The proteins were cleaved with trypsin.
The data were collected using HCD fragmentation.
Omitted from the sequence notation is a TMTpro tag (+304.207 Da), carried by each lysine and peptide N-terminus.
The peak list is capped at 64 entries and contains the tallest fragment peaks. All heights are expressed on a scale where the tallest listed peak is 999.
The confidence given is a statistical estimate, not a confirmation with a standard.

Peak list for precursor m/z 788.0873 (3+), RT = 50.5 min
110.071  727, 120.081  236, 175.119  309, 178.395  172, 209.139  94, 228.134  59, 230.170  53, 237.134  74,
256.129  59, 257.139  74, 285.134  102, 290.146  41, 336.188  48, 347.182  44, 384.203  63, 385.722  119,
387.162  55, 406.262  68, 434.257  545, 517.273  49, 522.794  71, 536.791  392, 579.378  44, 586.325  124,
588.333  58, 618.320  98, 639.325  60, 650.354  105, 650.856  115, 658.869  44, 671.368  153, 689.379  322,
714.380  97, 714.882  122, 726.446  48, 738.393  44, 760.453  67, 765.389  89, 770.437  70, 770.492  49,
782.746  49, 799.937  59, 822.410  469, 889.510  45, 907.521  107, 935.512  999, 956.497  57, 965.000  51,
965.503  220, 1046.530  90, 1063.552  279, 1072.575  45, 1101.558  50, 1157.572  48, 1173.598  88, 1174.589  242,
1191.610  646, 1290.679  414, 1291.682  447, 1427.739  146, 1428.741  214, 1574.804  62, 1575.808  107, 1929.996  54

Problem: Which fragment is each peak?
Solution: 110.071 [imm(H)] | 120.081 [imm(F)] | 175.119 [y(1)] | 209.139 [HV-CO internal] | 228.134 [VQ internal] | 237.134 [HV internal] | 256.129 [PGT internal] | 257.139 [FH-CO internal] | 285.134 [FH internal] | 290.146 [y(2)] | 384.203 [VFH internal] | 387.162 [y(3)-NH3] | 406.262 [a(1)] | 434.257 [b(1)] | 517.273 [y(4)] | 536.791 [b(7)++] | 586.325 [b(8)++] | 588.333 [b(3)] | 618.320 [y(5)] | 639.325 [PGTVFH internal] | 650.354 [b(9)++] | 650.856 [b(9)++ isotope] | 671.368 [b(4)-H2O] | 689.379 [b(4)] | 714.380 [b(10)++] | 714.882 [b(10)++ isotope] | 765.389 [y(6)] | 770.437 [b(5)-H2O] | 822.410 [y(7)] | 907.521 [a(6)] | 935.512 [b(6)] | 956.497 [y(17)-NH3++] | 965.000 [y(17)++] | 1046.530 [y(9)-NH3] | 1063.552 [y(9)] | 1072.575 [b(7)] | 1173.598 [y(10)-H2O] | 1174.589 [y(10)-NH3] | 1191.610 [y(10)] | 1290.679 [y(11)] | 1291.682 [y(11) isotope] | 1574.804 [y(13)] | 1575.808 [y(13) isotope]

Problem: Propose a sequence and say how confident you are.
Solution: EPGTVFHVQQLGFTLNDR (almost certain, 99%)